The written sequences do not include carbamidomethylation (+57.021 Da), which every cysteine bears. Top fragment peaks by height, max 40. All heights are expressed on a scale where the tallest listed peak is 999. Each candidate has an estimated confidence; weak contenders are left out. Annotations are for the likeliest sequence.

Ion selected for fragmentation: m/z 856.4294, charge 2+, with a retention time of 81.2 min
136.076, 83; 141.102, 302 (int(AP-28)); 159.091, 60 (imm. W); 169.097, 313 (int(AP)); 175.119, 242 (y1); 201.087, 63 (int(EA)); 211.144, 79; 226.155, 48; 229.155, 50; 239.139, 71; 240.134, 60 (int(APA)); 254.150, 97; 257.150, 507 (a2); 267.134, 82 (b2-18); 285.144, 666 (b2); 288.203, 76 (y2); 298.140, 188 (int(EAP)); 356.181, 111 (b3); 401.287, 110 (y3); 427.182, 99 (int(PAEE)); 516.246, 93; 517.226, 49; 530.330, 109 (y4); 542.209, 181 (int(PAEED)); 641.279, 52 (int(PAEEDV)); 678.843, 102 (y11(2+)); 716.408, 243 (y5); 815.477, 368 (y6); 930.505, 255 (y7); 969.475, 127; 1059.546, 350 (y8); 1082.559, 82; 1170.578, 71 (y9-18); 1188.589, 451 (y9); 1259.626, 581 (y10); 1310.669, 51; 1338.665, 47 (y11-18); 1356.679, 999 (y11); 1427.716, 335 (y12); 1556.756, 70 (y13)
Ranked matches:
1) [+42.0106]-LEAPAEEDVWEILR, confident, 99%
Molecular formula: C77H118N18O26
Monoisotopic mass: 1710.8465 Da
Mass error: -1.3 ppm
From protein: Myosin-binding protein C, cardiac-type (MYBPC3, Q14896)
Position in protein: 313-326
Observed mass: 1710.844 Da

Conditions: The sample is from Homo sapiens. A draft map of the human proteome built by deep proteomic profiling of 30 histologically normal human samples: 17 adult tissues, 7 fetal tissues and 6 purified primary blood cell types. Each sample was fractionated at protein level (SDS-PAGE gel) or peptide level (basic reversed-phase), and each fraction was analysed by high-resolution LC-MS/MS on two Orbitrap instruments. Sample conditions: clinical group: histologically normal; time: fetal; material: heart; extract: SDS-PAGE gel protein fractionation; method: gel fractionation, LTQ Orbitrap Velos; fraction: 07. Protease: trypsin. Fragmentation method: HCD.